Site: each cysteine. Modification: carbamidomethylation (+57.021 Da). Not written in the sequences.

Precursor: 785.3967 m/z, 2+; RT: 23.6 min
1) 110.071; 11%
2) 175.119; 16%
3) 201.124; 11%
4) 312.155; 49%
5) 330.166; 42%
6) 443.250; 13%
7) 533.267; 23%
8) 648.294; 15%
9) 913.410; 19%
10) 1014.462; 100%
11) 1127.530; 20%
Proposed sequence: LSELLTQHDAASER, probability 99%
Modified residues: none | Chemical formula: C65H108N20O25 | Bonds covered: 8 of 13
Ions assigned:
175.119 → y1
533.267 → y5
648.294 → y6
913.410 → y8
1014.462 → y9
201.124 → b2
330.166 → b3
443.250 → b4
312.155 → b3-18
110.071 → immonium H

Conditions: Source organism: Microbacterium sp. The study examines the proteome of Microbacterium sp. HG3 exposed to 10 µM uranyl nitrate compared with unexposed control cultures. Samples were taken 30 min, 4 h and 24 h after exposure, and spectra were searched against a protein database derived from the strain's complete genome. Conditions of this sample: strain: HG3. Proteins were cut into peptides with trypsin. For these measurements the instrument was Q Exactive HF.